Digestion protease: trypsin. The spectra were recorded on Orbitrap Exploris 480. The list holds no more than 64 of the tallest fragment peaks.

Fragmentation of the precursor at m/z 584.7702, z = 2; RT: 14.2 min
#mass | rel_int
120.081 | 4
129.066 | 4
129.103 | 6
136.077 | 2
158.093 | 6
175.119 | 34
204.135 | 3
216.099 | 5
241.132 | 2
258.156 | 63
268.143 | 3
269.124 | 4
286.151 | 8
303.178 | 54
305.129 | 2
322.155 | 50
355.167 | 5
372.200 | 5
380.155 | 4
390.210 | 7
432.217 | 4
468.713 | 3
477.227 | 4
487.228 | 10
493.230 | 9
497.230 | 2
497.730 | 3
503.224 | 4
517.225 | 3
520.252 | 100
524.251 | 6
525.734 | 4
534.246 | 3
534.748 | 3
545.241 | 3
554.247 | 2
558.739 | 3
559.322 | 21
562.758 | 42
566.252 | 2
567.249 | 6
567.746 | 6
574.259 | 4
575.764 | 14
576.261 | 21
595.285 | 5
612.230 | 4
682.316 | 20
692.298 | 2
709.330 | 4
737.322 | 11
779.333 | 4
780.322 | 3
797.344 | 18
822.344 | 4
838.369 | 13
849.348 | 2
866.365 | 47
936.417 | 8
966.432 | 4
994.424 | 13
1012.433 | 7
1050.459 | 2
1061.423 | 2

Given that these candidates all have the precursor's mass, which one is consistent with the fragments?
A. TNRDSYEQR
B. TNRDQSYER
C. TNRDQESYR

The answer is A. Matched b and y ions per candidate: 15 for A, 10 for B and 10 for C.

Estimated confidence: near certain
Annotation: y1 +R at 175.119, y2 +Q at 303.178, y3 +E at 432.217, y4 +Y at 595.285, y5 +S at 682.316, y6 +D at 797.344, y7 2+ +R at 477.227, y8 2+ +N at 534.246, b2 +TN at 216.099, b3 +R at 372.200, b4 +D at 487.228, b5 +S at 574.259, b6 +Y at 737.322, b7 +E at 866.365, b8 +Q at 994.424, y1-NH3 at 158.093, y2-NH3 at 286.151, y6-H2O at 779.333, y6-NH3 at 780.322, y7-NH3 at 936.417, y7-NH3 2+ at 468.713, y8-NH3 at 1050.459, y8-NH3 2+ at 525.734, a6 at 709.330, a7 at 838.369, a8 at 966.432, prec-H2O 2+ at 575.764, prec-NH3 2+ at 576.261, immonium Y at 136.077, y8 2+ iso1 at 534.748